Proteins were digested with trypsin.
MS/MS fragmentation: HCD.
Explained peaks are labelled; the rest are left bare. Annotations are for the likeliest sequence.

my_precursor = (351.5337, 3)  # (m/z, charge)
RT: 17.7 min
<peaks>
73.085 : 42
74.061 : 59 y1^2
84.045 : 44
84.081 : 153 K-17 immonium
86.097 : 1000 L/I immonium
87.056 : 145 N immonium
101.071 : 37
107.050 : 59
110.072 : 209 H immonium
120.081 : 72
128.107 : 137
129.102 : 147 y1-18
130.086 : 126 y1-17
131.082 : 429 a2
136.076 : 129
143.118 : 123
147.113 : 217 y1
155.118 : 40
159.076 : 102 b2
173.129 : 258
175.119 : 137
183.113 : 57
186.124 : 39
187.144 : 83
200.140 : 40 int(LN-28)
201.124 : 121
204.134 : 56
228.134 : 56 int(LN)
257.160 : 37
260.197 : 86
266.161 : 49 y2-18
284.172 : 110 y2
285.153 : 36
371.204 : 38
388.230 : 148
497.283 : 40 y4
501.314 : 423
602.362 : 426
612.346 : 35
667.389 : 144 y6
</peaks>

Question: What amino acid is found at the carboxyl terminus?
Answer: Lysine (K).

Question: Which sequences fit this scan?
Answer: SAGGIGLNVHK, 0.99

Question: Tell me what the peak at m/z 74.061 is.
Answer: The ion observed at m/z 74.061 is y1^2. It represents the last residue (K), charge 2+.

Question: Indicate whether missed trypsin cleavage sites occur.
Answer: It has none.

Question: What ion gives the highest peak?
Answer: The m/z 86.097 peak is L/I immonium, meaning the immonium ion of leucine or isoleucine.